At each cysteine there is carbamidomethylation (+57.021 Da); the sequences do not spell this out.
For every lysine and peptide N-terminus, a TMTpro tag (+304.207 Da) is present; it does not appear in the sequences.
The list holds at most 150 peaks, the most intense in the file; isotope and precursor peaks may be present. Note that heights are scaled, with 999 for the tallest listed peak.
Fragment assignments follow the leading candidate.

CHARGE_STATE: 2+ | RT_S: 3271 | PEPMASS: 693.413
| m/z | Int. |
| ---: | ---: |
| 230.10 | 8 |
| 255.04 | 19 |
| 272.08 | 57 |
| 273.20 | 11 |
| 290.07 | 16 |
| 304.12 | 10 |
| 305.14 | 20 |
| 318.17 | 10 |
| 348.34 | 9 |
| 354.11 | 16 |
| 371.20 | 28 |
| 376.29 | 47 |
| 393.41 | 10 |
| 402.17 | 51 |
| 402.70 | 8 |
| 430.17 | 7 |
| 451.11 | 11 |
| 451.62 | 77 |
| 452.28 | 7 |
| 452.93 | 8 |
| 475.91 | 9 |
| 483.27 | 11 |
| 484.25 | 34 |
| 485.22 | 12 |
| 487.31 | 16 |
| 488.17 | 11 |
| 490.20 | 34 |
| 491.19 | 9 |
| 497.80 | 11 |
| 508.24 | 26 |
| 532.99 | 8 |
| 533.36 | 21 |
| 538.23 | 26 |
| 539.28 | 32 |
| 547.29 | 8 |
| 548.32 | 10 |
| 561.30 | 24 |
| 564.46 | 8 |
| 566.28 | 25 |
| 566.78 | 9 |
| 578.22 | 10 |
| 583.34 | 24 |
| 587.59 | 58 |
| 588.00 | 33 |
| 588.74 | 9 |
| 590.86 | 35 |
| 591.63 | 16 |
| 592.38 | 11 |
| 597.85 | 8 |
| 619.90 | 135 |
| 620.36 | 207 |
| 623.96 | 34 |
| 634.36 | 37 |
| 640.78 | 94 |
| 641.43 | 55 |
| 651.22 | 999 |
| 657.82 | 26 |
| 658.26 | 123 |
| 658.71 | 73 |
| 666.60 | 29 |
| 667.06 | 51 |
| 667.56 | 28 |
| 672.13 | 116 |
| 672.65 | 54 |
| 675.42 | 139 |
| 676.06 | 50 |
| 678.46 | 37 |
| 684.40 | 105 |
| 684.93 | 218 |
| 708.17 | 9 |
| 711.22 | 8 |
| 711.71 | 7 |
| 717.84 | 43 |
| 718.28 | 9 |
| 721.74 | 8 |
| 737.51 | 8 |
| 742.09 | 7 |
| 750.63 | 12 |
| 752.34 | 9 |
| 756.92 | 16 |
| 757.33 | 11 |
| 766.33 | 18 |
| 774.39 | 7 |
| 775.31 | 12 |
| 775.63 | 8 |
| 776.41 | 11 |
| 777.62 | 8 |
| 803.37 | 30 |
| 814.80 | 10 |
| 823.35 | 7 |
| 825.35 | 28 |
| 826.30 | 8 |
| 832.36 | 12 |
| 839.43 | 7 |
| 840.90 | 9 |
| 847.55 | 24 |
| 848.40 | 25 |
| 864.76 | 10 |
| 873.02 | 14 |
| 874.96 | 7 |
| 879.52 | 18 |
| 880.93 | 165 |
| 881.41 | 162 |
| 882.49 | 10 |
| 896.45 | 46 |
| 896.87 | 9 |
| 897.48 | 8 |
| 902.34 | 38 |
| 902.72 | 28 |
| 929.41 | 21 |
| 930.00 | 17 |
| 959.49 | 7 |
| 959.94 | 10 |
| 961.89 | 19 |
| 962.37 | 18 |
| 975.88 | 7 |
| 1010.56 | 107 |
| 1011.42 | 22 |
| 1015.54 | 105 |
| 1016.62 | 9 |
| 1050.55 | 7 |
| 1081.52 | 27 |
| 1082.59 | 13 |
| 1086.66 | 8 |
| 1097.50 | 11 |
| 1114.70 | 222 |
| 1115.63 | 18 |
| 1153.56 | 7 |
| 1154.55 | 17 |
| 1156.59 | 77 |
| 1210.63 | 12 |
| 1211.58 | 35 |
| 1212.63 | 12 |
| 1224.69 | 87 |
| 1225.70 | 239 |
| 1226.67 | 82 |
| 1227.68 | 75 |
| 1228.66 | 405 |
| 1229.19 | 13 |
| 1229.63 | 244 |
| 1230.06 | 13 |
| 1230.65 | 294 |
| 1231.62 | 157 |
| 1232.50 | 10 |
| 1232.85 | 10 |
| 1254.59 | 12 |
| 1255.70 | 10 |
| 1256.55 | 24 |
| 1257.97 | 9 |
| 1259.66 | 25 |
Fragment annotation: 272.08 y2, 371.20 y3, 376.29 b1, 484.25 y4, 485.22 y4+i, 490.20 b2, 491.19 b2+i, 533.36 a3, 561.30 b3, 566.28 y5-NH3, 583.34 y5, 658.26 b4-NH3, 675.42 b4, 684.40 precursor-H2O^2, 803.37 b5, 896.45 y8, 902.34 b6, 1010.56 y9, 1011.42 y9+i, 1015.54 b7, 1016.62 b7+i, 1114.70 b8, 1115.63 b8+i, 1211.58 b9, 1212.63 b9+i
Leading candidate: ANANQVLVPR
Estimated confidence: 99%
Molecular formula: C54[13C]7H105N17[15N]2O17
Explained intensity: 19%
Bonds covered: 9 of 9
Source protein: Transcription-repair-coupling factor (mfd, A0A291QA05)
Taxon: Streptomyces formicae
Observed mass: 1384.811 Da
Stretches of unproven order: none

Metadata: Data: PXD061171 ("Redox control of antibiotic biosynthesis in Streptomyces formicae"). Species sampled: Streptomyces formicae. Recorded for this sample: material: whole-cell biomass; medium: SFM agar; time: 5 days growth. The peptides come from proteins digested with trypsin. The instrument in this experiment was Orbitrap Eclipse; ions were fragmented by CID. Low-resolution MS/MS; allow 0.5 m/z on fragment masses.